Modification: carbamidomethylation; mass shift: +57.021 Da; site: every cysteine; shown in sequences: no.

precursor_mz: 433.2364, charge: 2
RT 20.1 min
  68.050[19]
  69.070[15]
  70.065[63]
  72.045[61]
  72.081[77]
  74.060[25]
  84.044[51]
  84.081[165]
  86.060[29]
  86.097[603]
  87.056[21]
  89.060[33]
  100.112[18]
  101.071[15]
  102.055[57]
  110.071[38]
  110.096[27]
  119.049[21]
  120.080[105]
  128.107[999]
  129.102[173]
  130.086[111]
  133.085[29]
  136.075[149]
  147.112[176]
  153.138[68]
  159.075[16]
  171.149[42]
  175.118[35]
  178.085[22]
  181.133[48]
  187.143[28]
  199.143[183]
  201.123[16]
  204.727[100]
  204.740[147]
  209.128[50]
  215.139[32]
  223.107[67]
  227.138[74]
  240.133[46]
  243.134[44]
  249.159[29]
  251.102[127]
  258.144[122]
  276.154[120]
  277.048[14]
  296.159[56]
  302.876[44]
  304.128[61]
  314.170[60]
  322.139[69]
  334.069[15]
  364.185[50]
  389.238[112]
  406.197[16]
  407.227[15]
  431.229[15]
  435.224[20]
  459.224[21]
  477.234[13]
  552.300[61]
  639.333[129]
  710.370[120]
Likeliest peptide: ALEYIEK - 95%
Mods: none
Elemental formula: C40H64N8O13
Monoisotopic mass: 864.4593 Da
Mass error: -1.2 ppm
Explained intensity: 38%
Bonds covered: 4 of 6
Protein's organism: Mus musculus
Observed mass: 864.458 Da
Order not fixed by the main ion series: A1-E3
Matched peaks: 84.044 imm E-18; 84.081 imm K-17; 86.097 imm L/I; 102.055 imm E; 129.102 y(1)-18; 130.086 y(1)-17; 136.075 imm Y; 147.112 y(1); 258.144 y(2)-18; 276.154 y(2); 296.159 b(3)-18; 314.170 b(3); 389.238 y(3); 406.197 int. LEY; 459.224 b(4)-18; 477.234 b(4); 552.300 y(4)

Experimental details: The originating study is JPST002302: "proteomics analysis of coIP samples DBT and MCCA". In terms of species, the sample is from Mus musculus. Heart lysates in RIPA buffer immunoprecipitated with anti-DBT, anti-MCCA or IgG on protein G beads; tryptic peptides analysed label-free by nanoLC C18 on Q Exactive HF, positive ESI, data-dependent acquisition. Sample conditions: genotype: wild type; treatment: anti-MCCA antibody pull-down. The proteins underwent trypsin digestion. For these spectra the fragmentation method was HCD.